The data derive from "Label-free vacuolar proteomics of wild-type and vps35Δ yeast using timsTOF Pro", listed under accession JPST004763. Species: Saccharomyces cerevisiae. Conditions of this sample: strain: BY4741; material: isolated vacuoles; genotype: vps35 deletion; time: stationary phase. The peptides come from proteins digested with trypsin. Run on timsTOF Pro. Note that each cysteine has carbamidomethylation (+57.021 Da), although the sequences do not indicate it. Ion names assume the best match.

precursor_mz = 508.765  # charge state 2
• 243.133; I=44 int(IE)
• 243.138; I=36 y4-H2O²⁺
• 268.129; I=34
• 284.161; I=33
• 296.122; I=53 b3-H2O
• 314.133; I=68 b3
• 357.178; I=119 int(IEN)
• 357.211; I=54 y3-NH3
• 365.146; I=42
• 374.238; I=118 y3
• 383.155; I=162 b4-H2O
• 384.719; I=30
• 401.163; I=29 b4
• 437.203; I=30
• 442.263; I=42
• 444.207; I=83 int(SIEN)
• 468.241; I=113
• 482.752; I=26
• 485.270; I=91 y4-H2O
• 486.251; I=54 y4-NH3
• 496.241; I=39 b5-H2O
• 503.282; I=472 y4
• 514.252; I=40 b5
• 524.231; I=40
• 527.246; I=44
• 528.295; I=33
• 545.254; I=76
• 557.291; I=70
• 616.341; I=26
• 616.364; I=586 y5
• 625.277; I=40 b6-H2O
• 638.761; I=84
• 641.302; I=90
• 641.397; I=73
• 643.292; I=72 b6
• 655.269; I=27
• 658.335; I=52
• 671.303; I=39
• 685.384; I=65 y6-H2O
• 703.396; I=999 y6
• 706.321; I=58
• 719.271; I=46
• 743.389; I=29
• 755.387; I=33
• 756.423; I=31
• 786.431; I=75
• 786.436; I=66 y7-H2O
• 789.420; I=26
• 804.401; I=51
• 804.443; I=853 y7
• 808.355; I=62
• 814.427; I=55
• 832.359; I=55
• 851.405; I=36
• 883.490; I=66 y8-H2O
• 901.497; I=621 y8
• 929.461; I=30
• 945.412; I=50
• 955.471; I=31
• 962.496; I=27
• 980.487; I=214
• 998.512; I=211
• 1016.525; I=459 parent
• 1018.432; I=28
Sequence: DPTSIENIK [99%]
PTMs: none
Chemical formula: C43H73N11O17
Intensity explained: 71%
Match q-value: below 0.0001
Taxon: Saccharomyces cerevisiae
Precursor neutral mass: 1015.515 Da